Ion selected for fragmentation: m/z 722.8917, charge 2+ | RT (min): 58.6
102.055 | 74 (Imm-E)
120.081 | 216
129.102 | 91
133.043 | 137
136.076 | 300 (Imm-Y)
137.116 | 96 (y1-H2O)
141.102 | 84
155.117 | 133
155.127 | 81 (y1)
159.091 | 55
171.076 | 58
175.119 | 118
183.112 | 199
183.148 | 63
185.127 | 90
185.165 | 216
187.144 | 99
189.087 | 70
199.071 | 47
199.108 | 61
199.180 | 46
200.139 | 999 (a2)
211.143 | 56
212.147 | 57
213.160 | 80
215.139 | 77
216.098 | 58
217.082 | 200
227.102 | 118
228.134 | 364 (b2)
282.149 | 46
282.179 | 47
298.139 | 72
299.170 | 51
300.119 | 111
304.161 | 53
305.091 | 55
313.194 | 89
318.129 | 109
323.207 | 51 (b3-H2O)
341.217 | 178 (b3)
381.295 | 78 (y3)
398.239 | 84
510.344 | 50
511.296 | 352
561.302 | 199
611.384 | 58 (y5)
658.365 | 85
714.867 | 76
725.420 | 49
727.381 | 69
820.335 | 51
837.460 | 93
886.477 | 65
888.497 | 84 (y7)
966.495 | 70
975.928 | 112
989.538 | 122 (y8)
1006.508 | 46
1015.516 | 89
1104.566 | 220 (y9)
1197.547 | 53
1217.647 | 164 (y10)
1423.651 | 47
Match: NLLDTYNTELLK[+8.0142], probability 99%
Elemental formula: C58[13C]6H105N13[15N]2O22; Calculated monoisotopic mass: 1443.7701 Da; Intensity explained: 38%; Backbone bonds with an ion: 7 of 11; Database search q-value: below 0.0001; Taxon: Homo sapiens; Measured neutral mass: 1443.769 Da; Order taken from the database: N1-L2, Y6-N7, T8-E9

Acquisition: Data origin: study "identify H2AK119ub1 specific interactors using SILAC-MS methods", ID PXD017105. Sample origin: Homo sapiens. Experimental condition: strain: HEK293T; material: nuclear extract pull-down; extract: mononucleosome pull-down, in-gel digest; bait: H2AK119ub1 mononucleosome and unmodified H2A mononucleosome mixed. The enzyme used for digestion was trypsin. Instrument: Q Exactive (fragmentation by HCD).